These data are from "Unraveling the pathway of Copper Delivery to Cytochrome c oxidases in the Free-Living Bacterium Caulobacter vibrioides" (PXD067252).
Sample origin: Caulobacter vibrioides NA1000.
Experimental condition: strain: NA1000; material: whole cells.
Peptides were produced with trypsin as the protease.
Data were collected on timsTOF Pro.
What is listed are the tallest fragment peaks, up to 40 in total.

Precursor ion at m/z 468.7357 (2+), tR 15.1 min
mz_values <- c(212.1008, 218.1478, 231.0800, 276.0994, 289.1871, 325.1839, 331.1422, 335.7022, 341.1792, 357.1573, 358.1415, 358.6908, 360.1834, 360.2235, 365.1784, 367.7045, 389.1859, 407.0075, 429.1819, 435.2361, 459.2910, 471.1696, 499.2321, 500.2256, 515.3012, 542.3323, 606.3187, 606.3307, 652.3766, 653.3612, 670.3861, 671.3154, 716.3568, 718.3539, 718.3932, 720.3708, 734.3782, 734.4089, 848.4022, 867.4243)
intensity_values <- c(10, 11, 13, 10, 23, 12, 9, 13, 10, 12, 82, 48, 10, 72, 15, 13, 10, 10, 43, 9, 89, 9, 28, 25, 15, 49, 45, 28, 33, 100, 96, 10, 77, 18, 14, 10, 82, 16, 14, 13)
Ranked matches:
- AMQM[Oxidation]VAAAK 0.99
Modifications: oxidation on M4
Formula: C38H69N11O12S2
Share of listed intensity explained: 36%
Backbone bonds with an ion: 6 of 8
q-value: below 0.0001
Species: Caulobacter vibrioides
Identified fragments:
218.1478 y(2)
289.1871 y(3)
360.2235 y(4)
459.2910 y(5)
606.3307 y(6)
734.3782 y(7)
331.1422 b(3)
670.3861 y(7)-64
848.4022 y(8)-17
389.1859 internal M[Oxidation]VAA